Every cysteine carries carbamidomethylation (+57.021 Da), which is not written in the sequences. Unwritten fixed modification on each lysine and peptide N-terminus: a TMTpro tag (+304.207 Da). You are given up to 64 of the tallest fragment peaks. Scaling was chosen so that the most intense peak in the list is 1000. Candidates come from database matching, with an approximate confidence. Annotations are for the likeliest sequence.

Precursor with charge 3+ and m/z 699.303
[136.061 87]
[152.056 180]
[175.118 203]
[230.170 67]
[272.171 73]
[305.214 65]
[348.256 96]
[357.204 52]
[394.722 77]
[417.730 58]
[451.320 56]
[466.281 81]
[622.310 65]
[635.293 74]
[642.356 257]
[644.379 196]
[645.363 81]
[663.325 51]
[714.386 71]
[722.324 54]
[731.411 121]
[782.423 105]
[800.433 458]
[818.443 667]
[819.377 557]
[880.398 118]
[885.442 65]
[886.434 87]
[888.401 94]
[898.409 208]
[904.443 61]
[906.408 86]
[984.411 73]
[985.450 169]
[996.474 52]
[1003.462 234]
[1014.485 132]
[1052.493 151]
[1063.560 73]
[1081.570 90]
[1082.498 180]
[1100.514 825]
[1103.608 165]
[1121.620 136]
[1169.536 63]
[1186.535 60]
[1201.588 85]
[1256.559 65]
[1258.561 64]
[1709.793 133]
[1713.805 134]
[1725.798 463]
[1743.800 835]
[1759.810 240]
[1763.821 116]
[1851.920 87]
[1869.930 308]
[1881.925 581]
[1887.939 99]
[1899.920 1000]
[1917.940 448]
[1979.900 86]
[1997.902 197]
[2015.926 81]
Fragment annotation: 175.118 y1 +R; 635.293 y5; 722.324 y6 +S; 819.377 y7 +P; 906.408 y8 +S; 1003.462 y9 +P; 1100.514 y10 +P; 888.401 y8-H2O; 985.450 y9-H2O; 1082.498 y10-H2O; 1169.536 y11-H3PO4; 644.379 b3-H2O; 645.363 b3-NH3; 731.411 b4-H3PO4; 898.409 b5-H3PO4; 305.214 cleaved tag
Candidate peptides:
  RNSS[+79.9663]S[+79.9663]PPSPSSMNQR [75%]
  RNS[+79.9663]SS[+79.9663]PPSPSSMNQR [20%]
Observed mass: 2094.887 Da

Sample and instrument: Species sampled: Mus musculus. Experimental condition: material: chondrocytes; extract: phosphopeptide enriched (Fe-NTA); fraction: 07. Digestion: trypsin. The instrument was Orbitrap Fusion Lumos.